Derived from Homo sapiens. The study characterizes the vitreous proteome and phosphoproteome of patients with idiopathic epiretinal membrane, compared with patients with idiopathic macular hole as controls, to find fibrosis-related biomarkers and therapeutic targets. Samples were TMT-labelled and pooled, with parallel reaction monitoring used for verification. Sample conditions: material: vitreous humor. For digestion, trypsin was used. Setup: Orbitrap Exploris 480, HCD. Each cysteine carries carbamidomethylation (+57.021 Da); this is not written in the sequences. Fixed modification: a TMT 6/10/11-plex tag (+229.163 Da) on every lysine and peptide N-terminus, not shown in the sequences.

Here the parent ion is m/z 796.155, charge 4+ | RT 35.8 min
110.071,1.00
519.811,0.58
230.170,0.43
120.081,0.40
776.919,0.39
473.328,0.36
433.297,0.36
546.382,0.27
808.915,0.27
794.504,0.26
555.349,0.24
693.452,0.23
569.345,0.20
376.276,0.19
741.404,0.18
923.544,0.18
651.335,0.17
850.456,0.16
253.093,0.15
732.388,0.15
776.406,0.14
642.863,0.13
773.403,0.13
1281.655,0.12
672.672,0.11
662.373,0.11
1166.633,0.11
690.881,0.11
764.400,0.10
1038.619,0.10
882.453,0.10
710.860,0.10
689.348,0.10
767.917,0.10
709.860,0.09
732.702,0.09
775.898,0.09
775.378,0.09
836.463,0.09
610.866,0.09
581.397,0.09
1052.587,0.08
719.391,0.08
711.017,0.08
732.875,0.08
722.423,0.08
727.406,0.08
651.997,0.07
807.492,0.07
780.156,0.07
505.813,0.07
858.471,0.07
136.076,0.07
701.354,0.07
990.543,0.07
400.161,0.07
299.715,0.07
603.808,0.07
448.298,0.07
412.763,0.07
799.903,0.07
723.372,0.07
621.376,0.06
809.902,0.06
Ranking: none found
Neutral mass: 3180.591 Da